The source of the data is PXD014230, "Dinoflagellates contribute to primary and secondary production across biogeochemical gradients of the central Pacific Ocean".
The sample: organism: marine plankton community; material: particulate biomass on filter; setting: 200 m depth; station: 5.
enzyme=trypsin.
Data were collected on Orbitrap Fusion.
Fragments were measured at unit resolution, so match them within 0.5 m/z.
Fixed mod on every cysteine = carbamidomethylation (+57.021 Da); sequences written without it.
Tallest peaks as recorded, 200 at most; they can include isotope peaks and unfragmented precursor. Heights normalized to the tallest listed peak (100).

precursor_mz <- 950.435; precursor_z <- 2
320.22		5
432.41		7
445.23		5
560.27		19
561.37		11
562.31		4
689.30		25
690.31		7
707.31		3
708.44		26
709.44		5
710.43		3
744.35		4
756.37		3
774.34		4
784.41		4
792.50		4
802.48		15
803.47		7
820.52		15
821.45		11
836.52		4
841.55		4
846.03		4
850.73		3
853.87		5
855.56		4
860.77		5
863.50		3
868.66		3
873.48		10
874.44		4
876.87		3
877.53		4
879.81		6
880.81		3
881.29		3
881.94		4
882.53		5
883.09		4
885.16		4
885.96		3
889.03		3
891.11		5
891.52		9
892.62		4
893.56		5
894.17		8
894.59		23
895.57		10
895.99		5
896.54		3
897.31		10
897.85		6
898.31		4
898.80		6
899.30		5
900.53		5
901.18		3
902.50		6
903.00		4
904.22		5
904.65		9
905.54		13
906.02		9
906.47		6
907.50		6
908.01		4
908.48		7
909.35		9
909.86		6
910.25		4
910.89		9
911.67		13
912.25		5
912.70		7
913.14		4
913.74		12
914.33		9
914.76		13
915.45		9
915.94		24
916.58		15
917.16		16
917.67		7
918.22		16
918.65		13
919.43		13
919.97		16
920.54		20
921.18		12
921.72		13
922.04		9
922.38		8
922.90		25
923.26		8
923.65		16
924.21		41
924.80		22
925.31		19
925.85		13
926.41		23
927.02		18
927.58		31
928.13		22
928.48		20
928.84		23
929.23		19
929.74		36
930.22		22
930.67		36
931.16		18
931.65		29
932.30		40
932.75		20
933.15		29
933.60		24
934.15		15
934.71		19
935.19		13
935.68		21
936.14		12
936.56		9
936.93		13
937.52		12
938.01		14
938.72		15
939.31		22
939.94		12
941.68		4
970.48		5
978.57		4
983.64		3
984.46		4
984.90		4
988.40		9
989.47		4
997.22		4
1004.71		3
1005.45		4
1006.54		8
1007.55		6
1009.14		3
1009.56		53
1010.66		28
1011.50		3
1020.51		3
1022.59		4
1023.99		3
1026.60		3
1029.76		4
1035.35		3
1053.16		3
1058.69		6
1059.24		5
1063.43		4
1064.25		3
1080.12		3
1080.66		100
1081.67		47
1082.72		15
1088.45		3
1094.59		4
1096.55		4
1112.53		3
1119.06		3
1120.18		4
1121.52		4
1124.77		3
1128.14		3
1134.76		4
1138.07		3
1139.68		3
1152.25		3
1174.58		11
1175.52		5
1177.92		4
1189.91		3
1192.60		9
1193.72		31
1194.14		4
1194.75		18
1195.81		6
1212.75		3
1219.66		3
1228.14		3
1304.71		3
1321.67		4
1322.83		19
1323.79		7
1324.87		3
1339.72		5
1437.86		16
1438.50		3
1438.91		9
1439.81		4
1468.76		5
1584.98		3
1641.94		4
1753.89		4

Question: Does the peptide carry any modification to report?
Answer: Negative.

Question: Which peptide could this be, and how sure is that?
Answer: EEGFDEIADWFETLAK - high, 99%

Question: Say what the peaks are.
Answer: 432.41 [y4] | 445.23 [b4-H2O] | 560.27 [b5-H2O] | 561.37 [y5] | 562.31 [y5 isotope] | 689.30 [b6-H2O] | 690.31 [b6-H2O isotope] | 707.31 [b6] | 708.44 [y6] | 709.44 [y6 isotope] | 792.50 [a7] | 802.48 [b7-H2O] | 803.47 [b7-H2O isotope] | 820.52 [b7] | 873.48 [b8-H2O] | 874.44 [b8-H2O isotope] | 891.52 [b8] | 892.62 [b8 isotope] | 894.59 [y7] | 895.57 [y7 isotope] | 988.40 [b9-H2O] | 989.47 [b9-H2O isotope] | 1006.54 [b9] | 1007.55 [b9 isotope] | 1009.56 [y8] | 1010.66 [y8 isotope] | 1080.66 [y9] | 1081.67 [y9 isotope] | 1174.58 [b10-H2O] | 1175.52 [b10-H2O isotope] | 1192.60 [b10] | 1193.72 [y10] | 1304.71 [y11-H2O] | 1321.67 [b11-H2O] | 1322.83 [y11] | 1323.79 [y11 isotope] | 1339.72 [b11] | 1437.86 [y12] | 1468.76 [b12] | 1641.94 [y14]

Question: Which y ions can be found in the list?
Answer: y4, y5, y6, y7, y8, y9, y10, y11, y12 and y14.

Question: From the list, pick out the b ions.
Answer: b6, b7, b8, b9, b10, b11 and b12.

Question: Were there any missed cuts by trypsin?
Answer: No.